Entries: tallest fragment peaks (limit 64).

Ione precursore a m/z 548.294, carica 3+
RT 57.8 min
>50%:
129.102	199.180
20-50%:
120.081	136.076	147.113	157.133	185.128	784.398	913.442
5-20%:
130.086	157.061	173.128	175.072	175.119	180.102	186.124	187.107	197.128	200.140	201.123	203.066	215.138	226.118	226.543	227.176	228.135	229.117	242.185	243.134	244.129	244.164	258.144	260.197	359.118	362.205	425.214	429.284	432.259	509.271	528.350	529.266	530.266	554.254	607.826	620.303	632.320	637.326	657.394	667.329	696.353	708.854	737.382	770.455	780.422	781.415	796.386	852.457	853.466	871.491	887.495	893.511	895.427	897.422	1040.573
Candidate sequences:
1. IISDSSFIDKNYIK	0.99
Modified residues: none
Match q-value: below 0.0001
From protein: CRISPR system Cms protein Csm5 (Ferpe_1550, H9UDM4)
Taxon: Fervidobacterium pennivorans
Observed mass: 1641.860 Da
Termini: one end was not made by the enzyme
Residues the ladder does not order: S3-D4, D9-Y12
Identified fragments: {"120.08": "immonium F", "129.10": "y1-H2O", "130.09": "y1-NH3", "136.08": "immonium Y", "147.11": "y1", "199.18": "a2", "227.18": "b2", "242.19": "y2-H2O", "260.20": "y2", "607.83": "y10++", "708.85": "y12++", "780.42": "y6", "893.51": "y7", "1040.57": "y8"}

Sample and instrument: Material from Fervidobacterium pennivorans DSM 9078 was analysed. Experimental condition: strain: DSM 9078; genome: CP003260. Protein cleavage by trypsin. Instrument of acquisition: Orbitrap Exploris 480.